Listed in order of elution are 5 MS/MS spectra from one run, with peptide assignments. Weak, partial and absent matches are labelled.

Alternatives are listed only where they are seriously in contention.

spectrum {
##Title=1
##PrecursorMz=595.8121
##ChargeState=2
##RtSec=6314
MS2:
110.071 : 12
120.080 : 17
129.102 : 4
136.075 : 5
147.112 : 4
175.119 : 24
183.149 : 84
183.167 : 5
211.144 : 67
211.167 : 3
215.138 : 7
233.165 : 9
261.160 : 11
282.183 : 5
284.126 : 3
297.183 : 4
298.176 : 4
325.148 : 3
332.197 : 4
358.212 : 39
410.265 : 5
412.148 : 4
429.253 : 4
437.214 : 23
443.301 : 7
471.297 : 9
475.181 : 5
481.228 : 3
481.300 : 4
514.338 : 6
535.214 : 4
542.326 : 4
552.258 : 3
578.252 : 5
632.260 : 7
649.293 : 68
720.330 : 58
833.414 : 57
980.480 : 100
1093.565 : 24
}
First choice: PLFLAPDFDR (99%)
Intensity explained: 88% | Taxon: Homo sapiens | Residues whose order the peaks leave open: P6-D7, F8-D9
Assignments: 980.480 = y8; 183.149 = a2; 649.293 = y5; 211.144 = b2; 720.330 = y6; 833.414 = y7; 358.212 = b3; 175.119 = y1; 1093.565 = y9; 437.214 = y3; 120.080 = imm(F); 261.160 = internal-LF; 233.165 = internal-LF-CO; 471.297 = b4; 632.260 = y5-NH3; 443.301 = a4; 475.181 = internal-PDFD; 282.183 = internal-LAP; 332.197 = internal-FLA; 535.214 = y4-NH3; 325.148 = y5++; 284.126 = internal-APD

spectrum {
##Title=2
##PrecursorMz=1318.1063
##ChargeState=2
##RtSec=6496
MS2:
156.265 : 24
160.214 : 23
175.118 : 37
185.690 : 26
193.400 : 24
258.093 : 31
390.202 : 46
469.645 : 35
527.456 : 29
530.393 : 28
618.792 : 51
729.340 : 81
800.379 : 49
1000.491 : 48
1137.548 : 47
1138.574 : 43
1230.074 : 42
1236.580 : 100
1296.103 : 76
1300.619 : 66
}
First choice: FEIWDTAGQ[+0.9840]ERYHSLAPMYYR with an M+1 precursor (85%)
Intensity explained: 41% | Residues whose order the peaks leave open: F1-I3, W4-R11, S14-L15, P17-Y20
Assignments: 729.340 = y5; 1300.619 = y10; 800.379 = y6; 1000.491 = y8; 1137.548 = y9; 390.202 = b3; 175.118 = y1

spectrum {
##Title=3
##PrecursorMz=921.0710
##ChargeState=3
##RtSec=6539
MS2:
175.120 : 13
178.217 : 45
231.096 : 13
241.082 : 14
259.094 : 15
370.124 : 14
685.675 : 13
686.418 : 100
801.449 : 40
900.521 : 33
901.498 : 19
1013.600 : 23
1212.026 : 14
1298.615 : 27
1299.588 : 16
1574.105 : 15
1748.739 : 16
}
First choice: TESGDPEEEEEEEEELVDPLTTVR (90%)
Intensity explained: 58% | Cleavage: one end was not made by the enzyme | Residues whose order the peaks leave open: T1-E2, S3-E15, P19-V23
Assignments: 686.418 = y6; 801.449 = y7; 900.521 = y8; 1013.600 = y9; 259.094 = internal-EE; 241.082 = internal-EE-H2O; 231.096 = b2; 175.120 = y1

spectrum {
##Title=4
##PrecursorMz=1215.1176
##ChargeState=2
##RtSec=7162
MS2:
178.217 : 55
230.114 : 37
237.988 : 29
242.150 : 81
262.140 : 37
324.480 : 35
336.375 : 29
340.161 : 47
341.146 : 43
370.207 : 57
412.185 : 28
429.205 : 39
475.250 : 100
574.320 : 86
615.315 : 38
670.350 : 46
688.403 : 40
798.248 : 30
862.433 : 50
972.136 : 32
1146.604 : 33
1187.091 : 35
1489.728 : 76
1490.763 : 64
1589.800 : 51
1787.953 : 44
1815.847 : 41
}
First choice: LQQTQAQ[+0.9840]VDEVVDIMRVNVDK (30%); LQQTQAQVDEVVDIMRVN[+0.9840]VDK (25%)
Assignments (best match): 475.250 = y4; 574.320 = y5; 242.150 = b2; 370.207 = b3; 670.350 = b6; 262.140 = y2

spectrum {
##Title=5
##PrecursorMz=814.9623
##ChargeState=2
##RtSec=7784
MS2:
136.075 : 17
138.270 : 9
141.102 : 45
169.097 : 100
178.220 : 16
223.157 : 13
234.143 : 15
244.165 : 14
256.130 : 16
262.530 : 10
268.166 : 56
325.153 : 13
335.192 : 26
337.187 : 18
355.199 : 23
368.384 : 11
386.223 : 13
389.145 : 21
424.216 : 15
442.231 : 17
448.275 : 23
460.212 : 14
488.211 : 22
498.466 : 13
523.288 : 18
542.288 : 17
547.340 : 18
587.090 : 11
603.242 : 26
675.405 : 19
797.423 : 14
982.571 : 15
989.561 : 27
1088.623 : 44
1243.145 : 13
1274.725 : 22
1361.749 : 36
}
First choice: PAVSSVVNSIQVLTSK (99%)
Intensity explained: 64% | Taxon: Homo sapiens | Cleavage: one end was not made by the enzyme | Residues whose order the peaks leave open: P1-A2, N8-I10, S15-K16
Assignments: 169.097 = b2; 268.166 = b3; 141.102 = a2; 1088.623 = y10; 1361.749 = y13; 989.561 = y9; 335.192 = y3; 355.199 = b4; 448.275 = y4; 1274.725 = y12; 675.405 = y6; 547.340 = y5; 337.187 = b4-H2O; 523.288 = b6-H2O; 442.231 = b5; 424.216 = b5-H2O; 234.143 = y2

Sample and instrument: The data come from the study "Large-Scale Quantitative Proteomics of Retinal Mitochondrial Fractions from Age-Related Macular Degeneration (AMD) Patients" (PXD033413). Sampled organism(s): Homo sapiens. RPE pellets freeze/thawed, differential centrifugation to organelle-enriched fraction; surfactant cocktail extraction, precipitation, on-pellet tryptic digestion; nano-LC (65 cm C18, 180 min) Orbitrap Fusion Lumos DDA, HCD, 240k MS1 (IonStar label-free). The sample: material: retinal pigment epithelium, organelle-enriched fraction; clinical group: early AMD (Minnesota Grading System stage 2). Enzymatic digestion was performed using trypsin. Acquisition was done on Orbitrap Fusion Lumos.